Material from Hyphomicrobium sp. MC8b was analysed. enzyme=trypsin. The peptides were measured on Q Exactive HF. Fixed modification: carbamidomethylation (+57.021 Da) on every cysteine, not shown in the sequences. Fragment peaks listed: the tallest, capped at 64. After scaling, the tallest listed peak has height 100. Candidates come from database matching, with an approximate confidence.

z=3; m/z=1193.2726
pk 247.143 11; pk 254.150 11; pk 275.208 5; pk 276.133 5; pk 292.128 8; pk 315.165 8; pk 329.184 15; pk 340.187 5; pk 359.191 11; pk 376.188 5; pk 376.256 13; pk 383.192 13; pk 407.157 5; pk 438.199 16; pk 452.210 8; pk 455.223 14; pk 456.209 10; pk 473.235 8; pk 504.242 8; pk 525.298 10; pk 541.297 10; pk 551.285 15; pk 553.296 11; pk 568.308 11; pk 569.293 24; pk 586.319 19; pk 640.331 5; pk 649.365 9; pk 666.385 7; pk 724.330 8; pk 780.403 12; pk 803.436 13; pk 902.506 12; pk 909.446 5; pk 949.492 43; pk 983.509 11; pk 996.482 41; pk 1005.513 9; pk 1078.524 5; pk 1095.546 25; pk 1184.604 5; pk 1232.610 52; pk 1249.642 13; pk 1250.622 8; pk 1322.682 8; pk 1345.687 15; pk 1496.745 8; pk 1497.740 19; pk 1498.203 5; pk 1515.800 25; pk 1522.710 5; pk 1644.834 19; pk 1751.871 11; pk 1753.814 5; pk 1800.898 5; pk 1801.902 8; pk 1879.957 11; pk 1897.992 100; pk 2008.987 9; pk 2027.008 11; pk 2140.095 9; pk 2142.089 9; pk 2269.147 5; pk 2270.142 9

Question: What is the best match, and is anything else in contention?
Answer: GTVTNIADYGAFVELEPGVEGLIHVSEMSWTKK
Confidence: high

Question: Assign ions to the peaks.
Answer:
- 275.208: y2
- 376.256: y3
- 649.365: y5
- 780.403: y6
- 909.446: y7
- 455.223: y7 2+
- 996.482: y8
- 1095.546: y9
- 1232.610: y10
- 1345.687: y11
- 1515.800: y13
- 1644.834: y14
- 1800.898: y16
- 1897.992: y17
- 949.492: y17 2+
- 2027.008: y18
- 2140.095: y19
- 2269.147: y20
- 1184.604: y21 2+
- 1496.745: y27 2+
- 359.191: b4
- 473.235: b5
- 586.319: b6
- 1078.524: y9-NH3
- 1879.957: y17-H2O
- 2008.987: y18-H2O
- 1005.513: y18-NH3 2+
- 1249.642: y22-NH3 2+
- 1751.871: y32-H2O 2+
- 456.209: b5-NH3
- 568.308: b6-H2O
- 569.293: b6-NH3
- 640.331: b7-NH3
- 247.143: internal-FV
- 254.150: internal-PGV
- 276.133: internal-GAF
- 292.128: internal-YGA
- 315.165: internal-VTN
- 329.184: internal-TNI
- 340.187: internal-LEP
- 376.188: internal-FVE
- 383.192: internal-EPGV
- 407.157: internal-ADYG
- 553.296: internal-PGVEGL
- 1801.902: y16 iso1
- 2270.142: y20 iso1

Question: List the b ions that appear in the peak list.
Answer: b4, b5 and b6.

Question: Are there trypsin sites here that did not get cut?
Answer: Missed cleavages: 1; C-terminal to K32.

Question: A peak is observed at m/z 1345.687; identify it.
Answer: Ion: y11. m/z: 1345.687. Corresponds to the last 11 residues (IHVSEMSWTKK), charge 1+.